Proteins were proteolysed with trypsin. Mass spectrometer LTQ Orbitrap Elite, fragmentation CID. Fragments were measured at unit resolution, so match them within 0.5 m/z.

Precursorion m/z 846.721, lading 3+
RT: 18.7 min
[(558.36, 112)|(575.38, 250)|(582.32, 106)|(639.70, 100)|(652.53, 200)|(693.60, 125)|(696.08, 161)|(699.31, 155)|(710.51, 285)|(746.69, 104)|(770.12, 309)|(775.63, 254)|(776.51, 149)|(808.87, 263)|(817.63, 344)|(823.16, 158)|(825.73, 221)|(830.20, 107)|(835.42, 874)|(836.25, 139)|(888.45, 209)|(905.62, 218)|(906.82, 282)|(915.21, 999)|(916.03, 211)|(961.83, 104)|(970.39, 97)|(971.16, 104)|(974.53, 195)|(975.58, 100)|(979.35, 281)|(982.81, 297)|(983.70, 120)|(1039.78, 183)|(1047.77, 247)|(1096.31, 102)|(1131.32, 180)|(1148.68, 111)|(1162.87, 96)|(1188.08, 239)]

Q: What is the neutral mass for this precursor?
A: First m/z − 1.00728, then × 3: 2537.141 Da.

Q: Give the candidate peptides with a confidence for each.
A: {"DVTEHKPSASNHSQDQSDNLSNK": "very strong, 99%"}

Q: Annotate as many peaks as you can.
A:
575.38,y5
905.62,y8
1148.68,y10
823.16,y15++
915.21,y17++
979.35,y18++
1047.77,y19++
1162.87,y21++
775.63,y21+++
582.32,b5
710.51,b6
652.53,b12++
696.08,b13++
817.63,b15++
982.81,b18++
1039.78,b19++
1096.31,b20++